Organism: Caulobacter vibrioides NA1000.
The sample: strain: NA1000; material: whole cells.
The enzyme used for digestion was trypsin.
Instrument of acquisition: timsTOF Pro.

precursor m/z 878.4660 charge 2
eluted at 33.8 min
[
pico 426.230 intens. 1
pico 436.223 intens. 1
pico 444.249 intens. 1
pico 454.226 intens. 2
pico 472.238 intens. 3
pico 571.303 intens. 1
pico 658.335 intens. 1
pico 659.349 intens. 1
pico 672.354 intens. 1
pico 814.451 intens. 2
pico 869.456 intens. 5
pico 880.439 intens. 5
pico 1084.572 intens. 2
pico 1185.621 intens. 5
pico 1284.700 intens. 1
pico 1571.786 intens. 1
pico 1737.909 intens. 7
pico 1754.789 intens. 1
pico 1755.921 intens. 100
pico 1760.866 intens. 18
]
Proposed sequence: EGATLVTGGVGRPEGLDK (prob. 90%)
PTMs: none
Molecular formula: C74H126N22O27
Calculated monoisotopic mass: 1754.9163 Da
Protein: Aldehyde dehydrogenase (CCNA_00424, A0A0H3C6U9)
Location: 339-356
Precursor neutral mass: 1754.917 Da
Peptide ends: one end was not made by the enzyme
Residues the ladder does not order: E1-L5, G8-G11, P13-K18
Ions assigned: 454.226: b(5)-H2O | 472.238: b(5) | 571.303: b(6) | 658.335: y(6) | 672.354: b(7) | 814.451: y(7) | 869.456: prec-H2O^2 | 1084.572: y(11) | 1185.621: y(12) | 1284.700: y(13) | 1755.921: prec